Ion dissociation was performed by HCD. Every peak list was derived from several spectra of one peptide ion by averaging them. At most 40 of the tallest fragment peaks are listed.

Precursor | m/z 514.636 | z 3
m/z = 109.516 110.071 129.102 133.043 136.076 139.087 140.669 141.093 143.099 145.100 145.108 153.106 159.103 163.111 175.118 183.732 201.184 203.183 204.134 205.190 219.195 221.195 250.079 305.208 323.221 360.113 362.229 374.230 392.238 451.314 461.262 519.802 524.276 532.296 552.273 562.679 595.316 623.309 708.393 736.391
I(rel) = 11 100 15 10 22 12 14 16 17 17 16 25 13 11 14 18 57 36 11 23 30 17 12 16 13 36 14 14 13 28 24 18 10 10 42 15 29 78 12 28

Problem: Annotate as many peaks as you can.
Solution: y1 = 451.314; b1 = 392.238; b2 = 552.273; b3 = 623.309; b4 = 736.391; a2 = 524.276; a3 = 595.316; a4 = 708.393; imm C(cam) = 133.043; cleaved tag = 305.208

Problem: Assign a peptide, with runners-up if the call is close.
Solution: (+304.21)-SC(+57.02)ALINQK(+304.21)
Assignment confidence: firm, 99%

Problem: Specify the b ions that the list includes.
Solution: b1, b2, b3 and b4.

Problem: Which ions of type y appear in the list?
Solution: y1.

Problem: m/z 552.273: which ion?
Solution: For m/z 552.273, the assignment is b2: the first 2 residues (SC), charge 1+.